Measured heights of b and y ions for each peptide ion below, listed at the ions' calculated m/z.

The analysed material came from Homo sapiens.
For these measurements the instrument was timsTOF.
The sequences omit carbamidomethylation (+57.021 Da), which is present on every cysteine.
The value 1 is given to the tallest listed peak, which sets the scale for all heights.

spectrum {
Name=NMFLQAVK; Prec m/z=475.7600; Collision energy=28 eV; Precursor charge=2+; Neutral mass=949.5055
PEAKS
[246.181,0.336] = y2+, [317.218,0.361] = y3+, [393.159,0.340] = b3+, [445.277,0.449] = y4+, [558.361,0.693] = y5+
[705.339,0.294] = b6+, [705.429,1.000] = y6+, [836.470,0.185] = y7+
}

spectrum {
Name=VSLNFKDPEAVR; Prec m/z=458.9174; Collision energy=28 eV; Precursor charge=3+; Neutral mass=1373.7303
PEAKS
[345.224,0.492] = y3+, [407.725,0.468] = y7++, [474.267,0.252] = y4+, [481.259,0.582] = y8++, [538.280,0.398] = y9++
[571.320,1.000] = y5+, [594.822,0.439] = y10++, [600.817,0.313] = b11++, [638.338,0.862] = y11++, [686.347,0.500] = y6+
[804.425,0.289] = b7+, [814.442,0.500] = y7+, [961.510,0.264] = y8+, [1030.520,0.260] = b9+, [1075.553,0.195] = y9+
}

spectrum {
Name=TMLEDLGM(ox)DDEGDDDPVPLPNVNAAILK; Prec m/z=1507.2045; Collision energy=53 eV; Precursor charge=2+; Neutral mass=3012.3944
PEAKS
[728.466,0.800] = y7+, [939.562,0.814] = y9+, [1137.444,0.529] = b10+, [1149.699,1.000] = y11+, [1345.820,0.557] = y13+
}

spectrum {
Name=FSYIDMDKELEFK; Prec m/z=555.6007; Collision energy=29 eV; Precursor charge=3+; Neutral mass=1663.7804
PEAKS
[294.181,0.636] = y2+, [536.308,0.890] = y4+, [665.350,0.449] = y5+, [715.847,0.839] = y11++, [759.363,0.678] = y12++
[759.845,1.000] = b12++, [908.472,0.305] = y7+, [1039.513,0.534] = y8+, [1154.540,0.500] = y9+, [1267.624,0.246] = y10+
}

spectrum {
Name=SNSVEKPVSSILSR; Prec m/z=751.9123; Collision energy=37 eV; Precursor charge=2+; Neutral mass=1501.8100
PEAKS
[262.151,0.254] = y2+, [289.114,0.372] = b3+, [375.235,0.282] = y3+, [388.183,0.213] = b4+, [488.319,0.141] = y4+
[517.225,0.418] = b5+, [575.351,0.349] = y5+, [645.320,0.147] = b6+, [662.383,0.271] = y6+, [742.373,0.383] = b7+
[761.452,0.179] = y7+, [841.441,0.199] = b8+, [858.504,1.000] = y8+, [928.473,0.210] = b9+, [986.599,0.233] = y9+
[1015.505,0.352] = b10+, [1115.642,0.723] = y10+, [1214.710,0.300] = y11+, [1241.674,0.156] = b12+
}

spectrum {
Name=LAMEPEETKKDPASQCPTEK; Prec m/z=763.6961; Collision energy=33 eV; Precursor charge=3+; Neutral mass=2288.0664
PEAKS
[445.212,0.166] = b4+, [509.237,0.745] = y9++, [636.811,1.000] = b11++, [764.372,0.854] = b14++, [849.377,0.325] = y7+
[920.414,0.312] = y8+, [922.938,0.688] = y16++, [987.460,0.720] = y17++, [1017.467,0.191] = y9+, [1052.980,0.573] = y18++
[1088.498,0.490] = y19++, [1272.614,0.439] = b11+
}

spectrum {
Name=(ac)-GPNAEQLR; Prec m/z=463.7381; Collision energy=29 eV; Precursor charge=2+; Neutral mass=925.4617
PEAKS
[311.135,0.368] = b3+, [382.172,0.203] = b4+, [416.262,0.335] = y3+, [545.304,0.428] = y4+, [616.341,1.000] = y5+
[639.273,0.648] = b6+, [752.357,0.385] = b7+
}

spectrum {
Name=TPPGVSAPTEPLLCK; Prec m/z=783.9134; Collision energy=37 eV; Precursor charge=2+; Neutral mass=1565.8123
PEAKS
[296.160,0.642] = b3+, [307.143,0.447] = y2+, [353.182,0.390] = b4+, [420.228,0.846] = y3+, [452.250,0.708] = b5+
[539.282,0.447] = b6+, [610.320,1.000] = b7+, [630.364,0.780] = y5+, [707.372,0.854] = b8+, [759.407,0.309] = y6+
[808.420,0.480] = b9+, [860.455,0.268] = y7+, [937.463,0.789] = b10+, [957.507,0.772] = y8+, [1028.545,0.236] = y9+
[1034.515,0.659] = b11+, [1115.577,0.715] = y10+, [1147.599,0.471] = b12+, [1214.645,0.244] = y11+, [1260.683,0.374] = b13+
[1271.666,0.471] = y12+, [1368.719,0.837] = y13+, [1420.714,0.276] = b14+
}

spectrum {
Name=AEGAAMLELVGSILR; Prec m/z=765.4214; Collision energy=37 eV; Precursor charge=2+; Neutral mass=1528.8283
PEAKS
[400.183,0.641] = b5+, [531.223,0.872] = b6+, [545.341,0.453] = y5+, [644.307,0.444] = b7+, [644.409,0.222] = y6+
[757.493,0.299] = y7+, [886.434,0.880] = b9+, [886.536,1.000] = y8+, [999.620,0.872] = y9+, [1042.524,0.231] = b11+
[1130.660,0.342] = y10+, [1201.697,0.393] = y11+, [1329.756,0.820] = y13+
}

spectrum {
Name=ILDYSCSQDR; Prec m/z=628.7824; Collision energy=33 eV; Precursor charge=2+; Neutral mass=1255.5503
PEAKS
[290.146,0.374] = y2+, [342.202,0.354] = b3+, [505.237,0.259] = y4+, [505.266,0.182] = b4+, [665.267,0.519] = y5+
[752.299,1.000] = y6+, [752.328,0.303] = b6+, [915.362,0.310] = y7+, [1030.389,0.465] = y8+, [1143.474,0.276] = y9+
}

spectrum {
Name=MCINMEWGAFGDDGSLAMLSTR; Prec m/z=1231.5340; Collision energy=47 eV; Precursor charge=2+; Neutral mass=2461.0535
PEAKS
[476.283,0.775] = y4+, [519.205,0.753] = b4+, [650.246,0.371] = b5+, [678.360,0.652] = y6+, [965.368,1.000] = b7+
[1165.552,0.730] = y11+, [1222.573,0.865] = y12+, [1297.516,0.674] = b11+, [1497.700,0.921] = y15+, [1683.780,0.427] = y16+
}